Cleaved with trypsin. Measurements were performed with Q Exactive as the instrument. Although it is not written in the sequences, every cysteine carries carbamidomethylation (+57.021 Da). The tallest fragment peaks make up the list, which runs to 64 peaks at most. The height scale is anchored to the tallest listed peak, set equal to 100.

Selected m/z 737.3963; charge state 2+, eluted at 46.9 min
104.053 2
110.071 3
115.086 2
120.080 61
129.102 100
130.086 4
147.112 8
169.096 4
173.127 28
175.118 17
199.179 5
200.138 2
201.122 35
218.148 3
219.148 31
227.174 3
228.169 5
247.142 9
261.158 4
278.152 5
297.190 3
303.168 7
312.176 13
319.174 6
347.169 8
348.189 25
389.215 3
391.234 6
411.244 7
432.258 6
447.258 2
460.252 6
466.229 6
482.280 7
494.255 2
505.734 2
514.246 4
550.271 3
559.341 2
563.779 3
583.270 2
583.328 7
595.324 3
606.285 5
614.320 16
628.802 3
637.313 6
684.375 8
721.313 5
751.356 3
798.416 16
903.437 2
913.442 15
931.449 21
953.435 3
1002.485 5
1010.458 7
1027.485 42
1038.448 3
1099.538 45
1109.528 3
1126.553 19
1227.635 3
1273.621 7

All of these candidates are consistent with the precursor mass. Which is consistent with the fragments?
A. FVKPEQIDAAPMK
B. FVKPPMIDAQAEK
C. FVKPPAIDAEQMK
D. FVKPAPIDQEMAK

It's D: FVKPAPIDQEMAK.

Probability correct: 90%
Explained peaks: y1 = 147.112; y2 = 218.148; y5 = 606.285; y6 = 721.313; y8 = 931.449; y8++ = 466.229; y9 = 1002.485; y10 = 1099.538; y10++ = 550.271; y11 = 1227.635; y11++ = 614.320; b2 = 247.142; y1-H2O = 129.102; y1-NH3 = 130.086; y2-H2O = 200.138; y2-NH3 = 201.122; y8-H2O = 913.442; b6-NH3++ = 312.176; a2 = 219.148; internal-PA = 169.096; internal-VK = 228.169; internal-KPA = 297.190; internal-PAPID = 494.255; internal-PIDQE = 583.270; imm. M = 104.053; imm. F = 120.080
Likely interfering peptide: SLFVNDNTTAVHR/2 at m/z 737.38, with y1 = 175.118; b3 = 348.189; y3 = 411.244; b4 = 447.258; y4 = 482.280; y5 = 583.328; y6 = 684.375; y7 = 798.416; y9 = 1027.485; y10 = 1126.553; y11 = 1273.621